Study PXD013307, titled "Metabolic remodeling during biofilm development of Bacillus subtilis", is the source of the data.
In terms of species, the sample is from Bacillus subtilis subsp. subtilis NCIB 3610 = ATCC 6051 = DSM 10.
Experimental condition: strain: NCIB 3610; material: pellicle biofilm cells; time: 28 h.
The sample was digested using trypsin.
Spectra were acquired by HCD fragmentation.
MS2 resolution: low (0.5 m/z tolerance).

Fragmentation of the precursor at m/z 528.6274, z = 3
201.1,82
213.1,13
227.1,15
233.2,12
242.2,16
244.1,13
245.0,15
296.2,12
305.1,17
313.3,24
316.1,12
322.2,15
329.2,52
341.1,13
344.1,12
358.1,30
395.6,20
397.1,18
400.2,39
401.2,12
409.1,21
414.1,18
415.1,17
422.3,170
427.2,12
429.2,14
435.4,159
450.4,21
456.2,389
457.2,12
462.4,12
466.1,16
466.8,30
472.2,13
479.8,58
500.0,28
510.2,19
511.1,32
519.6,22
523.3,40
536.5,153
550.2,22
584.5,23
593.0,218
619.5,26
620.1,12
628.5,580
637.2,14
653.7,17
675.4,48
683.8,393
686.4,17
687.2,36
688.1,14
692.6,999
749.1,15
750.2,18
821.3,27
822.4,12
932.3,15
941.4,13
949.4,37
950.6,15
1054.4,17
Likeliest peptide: SIQAIIDRHDIFR - 99%
PTMs: none
Elemental formula: C70H114N22O20
Monoisotopic mass: 1582.8580 Da
Precursor mass error: +1.5 ppm
Share of listed intensity explained: 71%
Bonds covered: 9 of 12
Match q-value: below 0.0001
Organism: Bacillus subtilis
Annotation: 435.4: y3 +IFR, 550.2: y4 +D, 687.2: y5 +H, 422.3: y6++ +R, 479.8: y7++ +D, 536.5: y8++ +I, 358.1: y8+++, 593.0: y9++ +I, 395.6: y9+++, 628.5: y10++ +A, 692.6: y11++ +Q, 201.1: b2 +SI, 329.2: b3 +Q, 400.2: b4 +A, 619.5: y10-H2O++, 683.8: y11-H2O++ or y11-NH3++, 401.2: b4 isotope, 688.1: y5 isotope